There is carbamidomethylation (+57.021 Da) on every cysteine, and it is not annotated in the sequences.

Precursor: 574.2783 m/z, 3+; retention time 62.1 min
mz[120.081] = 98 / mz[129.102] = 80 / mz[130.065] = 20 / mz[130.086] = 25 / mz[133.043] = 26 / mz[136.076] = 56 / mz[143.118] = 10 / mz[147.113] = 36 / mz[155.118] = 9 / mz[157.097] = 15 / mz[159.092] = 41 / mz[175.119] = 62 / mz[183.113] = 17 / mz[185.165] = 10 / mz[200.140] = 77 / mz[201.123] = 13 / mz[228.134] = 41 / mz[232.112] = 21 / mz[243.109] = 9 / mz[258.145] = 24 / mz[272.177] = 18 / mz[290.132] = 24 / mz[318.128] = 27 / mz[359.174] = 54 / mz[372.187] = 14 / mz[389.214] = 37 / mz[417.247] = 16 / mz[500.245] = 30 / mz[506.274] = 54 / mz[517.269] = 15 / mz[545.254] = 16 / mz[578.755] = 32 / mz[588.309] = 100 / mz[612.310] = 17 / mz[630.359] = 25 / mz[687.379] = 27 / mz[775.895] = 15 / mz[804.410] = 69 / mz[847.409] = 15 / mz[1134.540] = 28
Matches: {"NLMWISECVAQNQK": "confident, 99%"}
Elemental formula: C73H117N21O23S2; Theoretical neutral mass: 1719.8073 Da; Precursor neutral mass: 1719.813 Da
Identified fragments: 129.10 [y(1)-18], 130.09 [y(1)-17], 133.04 [C(cam) immonium], 147.11 [y(1)], 159.09 [W immonium], 183.11 [internal-IS-18], 200.14 [a(2)], 201.12 [internal-IS], 228.13 [b(2)], 243.11 [internal-QN], 258.15 [y(2)-17], 290.13 [internal-MW-28], 318.13 [internal-MW], 359.17 [b(3)], 372.19 [y(3)-17], 389.21 [y(3)], 500.25 [y(4)-17], 517.27 [y(4)], 545.25 [b(4)], 588.31 [y(5)], 687.38 [y(6)], 847.41 [y(7)]

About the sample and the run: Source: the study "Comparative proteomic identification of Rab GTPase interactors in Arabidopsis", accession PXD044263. Source organism: Arabidopsis thaliana. Liquid-grown seedling roots treated with NAA; DTSSP crosslinking, microsome solubilisation in CHAPS, anti-GFP magnetic bead co-IP; short SDS-PAGE, in-gel trypsin digestion; C18 nanoLC 60 min gradient, Q Exactive HF, top-12 HCD. The sample: strain: Col-0; material: roots; treatment: naphthyl acetic acid; dose: 5 µM; time: 3 days after treatment (17 days growth); medium: 0.3x Murashige and Skoog, 1% sucrose, liquid; extract: anti-GFP co-immunoprecipitation of crosslinked microsomes. Cleaved with trypsin.